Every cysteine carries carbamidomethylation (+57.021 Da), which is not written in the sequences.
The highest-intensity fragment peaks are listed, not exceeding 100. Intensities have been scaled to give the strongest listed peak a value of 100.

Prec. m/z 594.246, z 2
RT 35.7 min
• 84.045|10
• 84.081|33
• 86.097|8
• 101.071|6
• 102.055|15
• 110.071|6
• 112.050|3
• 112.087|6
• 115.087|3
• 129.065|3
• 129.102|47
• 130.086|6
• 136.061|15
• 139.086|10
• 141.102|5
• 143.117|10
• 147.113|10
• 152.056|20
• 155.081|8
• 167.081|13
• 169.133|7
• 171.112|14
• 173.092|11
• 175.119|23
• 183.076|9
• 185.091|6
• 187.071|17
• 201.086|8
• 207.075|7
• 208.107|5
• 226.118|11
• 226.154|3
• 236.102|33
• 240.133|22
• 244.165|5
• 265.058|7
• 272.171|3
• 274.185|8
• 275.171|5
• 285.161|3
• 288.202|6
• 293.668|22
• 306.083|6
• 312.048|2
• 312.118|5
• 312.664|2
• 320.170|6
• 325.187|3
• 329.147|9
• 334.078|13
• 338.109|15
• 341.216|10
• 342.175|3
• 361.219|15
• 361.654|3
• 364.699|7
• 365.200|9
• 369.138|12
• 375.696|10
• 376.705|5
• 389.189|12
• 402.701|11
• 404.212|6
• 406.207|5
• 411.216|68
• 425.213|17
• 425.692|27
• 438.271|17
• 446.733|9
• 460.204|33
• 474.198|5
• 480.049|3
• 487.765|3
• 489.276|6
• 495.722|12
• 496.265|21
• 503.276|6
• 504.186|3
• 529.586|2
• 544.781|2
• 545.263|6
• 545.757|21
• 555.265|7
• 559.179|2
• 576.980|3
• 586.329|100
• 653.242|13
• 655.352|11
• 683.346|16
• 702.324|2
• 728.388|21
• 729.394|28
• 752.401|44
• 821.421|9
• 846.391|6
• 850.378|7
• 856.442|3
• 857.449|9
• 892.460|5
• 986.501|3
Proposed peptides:
#1 VAS[Phospho]PS[Phospho]PQSVR: 99%
Mods: phosphorylation on S3 and phosphorylation on S5 | Elemental formula: C43H76N14O21P2 | Theoretical neutral mass: 1186.4785 Da | Explained intensity: 33% | Bond coverage: 7 of 9 | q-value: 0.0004 | Source protein: Serine/arginine repetitive matrix protein 1 (SRRM1, F7FWH8) | Taxon: Macaca mulatta
Matched peaks:
- y(1), 175.119
- y(2), 274.185
- y(3), 361.219
- y(4), 489.276
- y(5), 586.329
- y(5)(2+), 293.668
- y(7), 850.378
- y(7)(2+), 425.692
- b(2), 171.112
- b(3), 338.109
- y(6)-H3PO4, 655.352
- y(7)-H3PO4, 752.401
- y(7)-H3PO4(2+), 376.705
- y(8)-H3PO4(2+), 460.204
- y(9)-H3PO4(2+), 495.722
- b(3)-H3PO4, 240.133
- b(5)-H3PO4, 504.186
- a(2), 143.117
- Imm-Q-NH3, 84.045
- Imm-Q, 101.071
- Imm-R-NH3, 112.087

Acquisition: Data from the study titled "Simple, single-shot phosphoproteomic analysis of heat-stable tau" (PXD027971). Species listed for the study: Macaca mulatta and Rattus norvegicus. Recorded for this sample: material: dorsolateral prefrontal cortex; time: 7 years of age; age group: young; extract: heat-stable fraction, TiO2 phosphopeptide enrichment. The protease used was trypsin. The instrument in this experiment was Q Exactive.